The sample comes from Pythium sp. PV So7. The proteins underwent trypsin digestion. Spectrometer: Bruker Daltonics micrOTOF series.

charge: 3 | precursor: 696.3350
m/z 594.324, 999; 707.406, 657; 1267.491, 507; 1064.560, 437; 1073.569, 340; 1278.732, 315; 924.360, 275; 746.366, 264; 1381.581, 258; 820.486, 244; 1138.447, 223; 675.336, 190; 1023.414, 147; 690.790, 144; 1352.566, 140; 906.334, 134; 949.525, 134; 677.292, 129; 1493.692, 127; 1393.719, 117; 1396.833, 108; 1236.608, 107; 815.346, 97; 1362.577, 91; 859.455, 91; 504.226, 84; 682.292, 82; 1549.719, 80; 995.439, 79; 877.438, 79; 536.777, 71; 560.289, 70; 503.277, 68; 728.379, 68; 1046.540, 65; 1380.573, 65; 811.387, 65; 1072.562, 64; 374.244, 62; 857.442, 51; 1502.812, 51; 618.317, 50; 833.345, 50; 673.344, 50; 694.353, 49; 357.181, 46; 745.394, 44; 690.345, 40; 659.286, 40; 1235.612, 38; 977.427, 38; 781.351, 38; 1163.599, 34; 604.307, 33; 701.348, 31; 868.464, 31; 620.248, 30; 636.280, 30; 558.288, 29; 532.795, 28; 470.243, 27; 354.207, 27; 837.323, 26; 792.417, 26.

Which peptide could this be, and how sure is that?
NKDFGDC[Carbamidomethyl]SVDELLGYINK
Confidence: confident

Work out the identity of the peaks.
374.244 y3; 594.324 y5; 707.406 y6; 354.207 y6++; 820.486 y7; 949.525 y8; 1064.560 y9; 532.795 y9++; 677.292 b6; 837.323 b7; 924.360 b8; 1023.414 b9; 1138.447 b10; 1267.491 b11; 1380.573 b12; 690.790 b12++; 1046.540 y9-H2O; 659.286 b6-H2O; 906.334 b8-H2O; 1362.577 b12-H2O

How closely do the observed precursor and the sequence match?
The m/z should be 696.3299 in theory, so the error is +7.4 ppm.

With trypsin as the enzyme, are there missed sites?
1 (after K2).